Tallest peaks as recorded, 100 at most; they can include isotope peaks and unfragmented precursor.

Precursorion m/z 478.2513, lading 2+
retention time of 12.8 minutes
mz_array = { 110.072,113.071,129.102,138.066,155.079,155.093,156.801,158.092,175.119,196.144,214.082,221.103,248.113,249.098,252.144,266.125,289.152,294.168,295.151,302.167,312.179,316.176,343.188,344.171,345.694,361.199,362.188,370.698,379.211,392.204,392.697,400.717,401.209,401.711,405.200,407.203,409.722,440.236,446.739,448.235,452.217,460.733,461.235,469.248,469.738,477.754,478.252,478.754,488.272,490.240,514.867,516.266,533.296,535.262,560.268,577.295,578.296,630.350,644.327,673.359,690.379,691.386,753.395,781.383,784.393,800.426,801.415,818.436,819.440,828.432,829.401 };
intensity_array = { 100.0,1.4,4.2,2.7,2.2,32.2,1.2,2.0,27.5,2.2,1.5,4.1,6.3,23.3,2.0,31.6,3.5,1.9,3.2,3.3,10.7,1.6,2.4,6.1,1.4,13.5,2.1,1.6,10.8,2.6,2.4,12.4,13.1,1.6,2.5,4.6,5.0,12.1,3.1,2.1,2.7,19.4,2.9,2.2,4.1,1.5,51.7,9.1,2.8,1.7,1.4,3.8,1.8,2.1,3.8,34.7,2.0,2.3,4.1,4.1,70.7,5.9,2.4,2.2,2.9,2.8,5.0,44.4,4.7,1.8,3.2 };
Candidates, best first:
  HQLHQHR (almost certain, 99%)
Modified residues: none; Molecular formula: C40H62N18O10; Calculated monoisotopic mass: 954.4896 Da; Mass error: -1.7 ppm; Intensity explained: 78%; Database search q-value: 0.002; Protein's organism: Mus musculus; Observed mass: 954.488 Da; Order not fixed by the main ion series: none
Interpreted peaks: 175.12 = y1 | 312.18 = y2 | 440.24 = y3 | 577.30 = y4 | 289.15 = y4^2+ | 690.38 = y5 | 345.69 = y5^2+ | 818.44 = y6 | 409.72 = y6^2+ | 266.13 = b2 | 379.21 = b3 | 516.27 = b4 | 644.33 = b5 | 781.38 = b6 | 158.09 = y1-17 | 294.17 = y2-18 | 295.15 = y2-17 | 560.27 = y4-17 | 673.36 = y5-17 | 801.42 = y6-17 | 401.21 = y6-17^2+ | 248.11 = b2-18 | 249.10 = b2-17 | 361.20 = b3-18 | 488.27 = a4 | 753.40 = a6 | 469.25 = parent-18^2+ | 469.74 = parent-17^2+ | 478.25 = parent^2+ | 110.07 = imm H | 401.71 = y6-17^2+ M+1 | 478.75 = parent^2+ M+1 | 578.30 = y4 M+1 | 691.39 = y5 M+1 | 819.44 = y6 M+1

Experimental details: organism=Mus musculus. Sample conditions: genotype: wild type; material: kidney; extract: integral membrane fraction (carbonate-extracted); time: adult. enzyme=trypsin.